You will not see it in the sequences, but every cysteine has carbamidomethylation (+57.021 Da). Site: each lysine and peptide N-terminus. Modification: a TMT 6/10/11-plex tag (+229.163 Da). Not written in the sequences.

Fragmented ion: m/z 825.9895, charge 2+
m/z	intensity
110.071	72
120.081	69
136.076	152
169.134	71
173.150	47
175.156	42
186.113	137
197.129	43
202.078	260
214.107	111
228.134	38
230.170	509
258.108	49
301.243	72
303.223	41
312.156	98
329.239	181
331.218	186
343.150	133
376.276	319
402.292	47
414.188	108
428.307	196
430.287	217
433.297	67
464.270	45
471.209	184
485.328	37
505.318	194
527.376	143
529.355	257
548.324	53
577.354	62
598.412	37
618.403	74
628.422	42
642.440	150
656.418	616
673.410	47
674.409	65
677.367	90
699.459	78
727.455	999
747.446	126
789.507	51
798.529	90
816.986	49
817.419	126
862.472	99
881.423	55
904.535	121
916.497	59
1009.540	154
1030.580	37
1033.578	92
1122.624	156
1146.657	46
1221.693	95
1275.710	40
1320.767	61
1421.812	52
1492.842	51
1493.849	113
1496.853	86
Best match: TVVLFDEIEK, probability 0.99
Modified residues: only the fixed ones
Precursor mass error: -0.1 ppm
Matched intensity: 38%
Backbone bonds with an ion: 9 of 9
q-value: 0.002
Order not shown by the fragments: none
Fragment matches:
120.081,imm F
230.170,tag ion
303.223,a_1+
331.218,b_1+
376.276,y_1+
402.292,a_2+
430.287,b_2+
505.318,y_2+
529.355,b_3+
618.403,y_3+
642.440,b_4+
747.446,y_4+
789.507,b_5+
816.986,prec-H2O++
862.472,y_5+
904.535,b_6+
1009.540,y_6+
1033.578,b_7+
1122.624,y_7+
1146.657,b_8+
1221.693,y_8+
1275.710,b_9+
1320.767,y_9+

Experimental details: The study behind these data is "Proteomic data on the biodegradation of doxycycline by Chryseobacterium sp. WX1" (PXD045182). The sample derives from Chryseobacterium sp. P567. Sample details: strain: WX1; material: cells; time: 24 h; medium: doxycycline degradation medium. Protease used: trypsin. Instrument used: Orbitrap Exploris 480. Fragmentation used: HCD.